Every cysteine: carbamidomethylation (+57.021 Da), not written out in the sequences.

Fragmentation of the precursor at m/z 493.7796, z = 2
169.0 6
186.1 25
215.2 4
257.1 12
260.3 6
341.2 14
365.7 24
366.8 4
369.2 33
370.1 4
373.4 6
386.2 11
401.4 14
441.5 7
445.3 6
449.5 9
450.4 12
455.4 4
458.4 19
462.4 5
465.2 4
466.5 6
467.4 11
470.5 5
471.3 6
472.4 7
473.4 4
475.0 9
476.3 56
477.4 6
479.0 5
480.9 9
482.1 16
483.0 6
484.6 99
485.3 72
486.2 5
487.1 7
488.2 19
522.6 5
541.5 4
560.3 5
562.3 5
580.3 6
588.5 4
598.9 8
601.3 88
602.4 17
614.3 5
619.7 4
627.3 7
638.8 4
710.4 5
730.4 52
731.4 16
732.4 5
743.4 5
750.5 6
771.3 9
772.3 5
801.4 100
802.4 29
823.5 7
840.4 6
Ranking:
1. ANAEIDLLK (99%)
Modifications: none
Molecular formula: C43H75N11O15
Precursor mass error: +0.2 ppm
Matched intensity: 57%
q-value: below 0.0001
Order taken from the database: none
Fragment matches:
ion	m/z
b2-NH3	169.0
b2	186.1
b3	257.1
y2	260.3
y6²⁺	365.7
b4	386.2
y7²⁺	401.4
y8²⁺	458.4
parent-H2O²⁺	484.6
y4	488.2
y5	601.3
y5 M+1	602.4
b6	614.3
b7-NH3	710.4
y6	730.4
y6 M+1	731.4
y7	801.4
y7 M+1	802.4
b8-NH3	823.5
b8	840.4

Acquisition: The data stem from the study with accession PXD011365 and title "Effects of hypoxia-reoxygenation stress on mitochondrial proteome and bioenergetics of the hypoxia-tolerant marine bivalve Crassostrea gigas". The specimen is from Magallana gigas. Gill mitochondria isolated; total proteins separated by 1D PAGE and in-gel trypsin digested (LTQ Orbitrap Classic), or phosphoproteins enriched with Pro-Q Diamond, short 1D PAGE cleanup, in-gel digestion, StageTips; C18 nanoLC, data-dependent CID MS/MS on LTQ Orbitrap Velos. Experimental condition: material: gill mitochondria; extract: phosphoprotein-enriched mitochondrial proteins. Protease: trypsin. Fragments were measured at unit resolution, so match them within 0.5 m/z.